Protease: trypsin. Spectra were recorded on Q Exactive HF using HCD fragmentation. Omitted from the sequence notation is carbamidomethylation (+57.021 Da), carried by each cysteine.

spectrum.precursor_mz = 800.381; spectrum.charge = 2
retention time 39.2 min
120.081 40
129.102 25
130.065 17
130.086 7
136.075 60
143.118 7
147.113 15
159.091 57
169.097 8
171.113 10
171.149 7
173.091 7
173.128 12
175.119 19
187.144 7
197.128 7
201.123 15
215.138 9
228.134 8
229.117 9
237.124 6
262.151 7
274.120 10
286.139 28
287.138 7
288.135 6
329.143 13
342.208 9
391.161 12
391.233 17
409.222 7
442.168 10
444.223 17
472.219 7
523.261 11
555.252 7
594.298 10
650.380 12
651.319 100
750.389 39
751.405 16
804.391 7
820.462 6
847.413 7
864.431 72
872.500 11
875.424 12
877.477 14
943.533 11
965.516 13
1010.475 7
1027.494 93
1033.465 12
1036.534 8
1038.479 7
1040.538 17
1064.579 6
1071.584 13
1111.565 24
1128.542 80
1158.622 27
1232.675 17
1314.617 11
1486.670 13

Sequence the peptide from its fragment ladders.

Neutral precursor mass: 1598.747 Da, from m/z 800.381 at charge 2+.

y series, read from the C-terminus, starting from water plus a proton (19.018):
y1 175.119: +156.101 = R
y2 262.151: +87.032 = S
y3 409.222: +147.071 = F
y4 523.261: +114.039 = N
y5 594.298: +71.037 = A
y6 651.319: +57.021 = G
y7 750.389: +99.070 = V
y8 864.431: +114.042 = N
y9 1027.494: +163.063 = Y
y10 1128.542: +101.048 = T
y11 1314.617: +186.075 = W
y13 1486.670: +172.053 = perhaps D + G (order unknown)
The whole peptide (MH+) lies 113.08 above the last y ion, matching L/I

Take a proton (1.007) as the start and read the b series from the N-terminus:
b2 171.113: +170.106 = perhaps A + V, or G + L/I (order unknown)
b3 286.139: +115.026 = D
b4 472.219: +186.080 = W

b 171.113 plus y 1486.670 differs from the neutral mass plus two protons by 57.02 = G

Answer: the peptide is IGDWTYNVGANFSR, with calculated mass 1598.748 Da. Caveat: nothing in these steps tells L from I.

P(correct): 99%
Labelled peaks: 175.119 y1 +R, 262.151 y2 +S, 409.222 y3 +F, 523.261 y4 +N, 594.298 y5 +A, 651.319 y6 +G, 750.389 y7 +V, 864.431 y8 +N, 1027.494 y9 +Y, 1128.542 y10 +T, 1314.617 y11 +W, 1486.670 y13 +GD, 171.113 b2 +IG, 286.139 b3 +D, 472.219 b4 +W, 1010.475 y9-NH3, 555.252 b5-H2O, 143.118 a2, 444.223 a4, 228.134 int VGA, 288.135 int WT, 120.081 immonium F, 136.075 immonium Y, 159.091 immonium W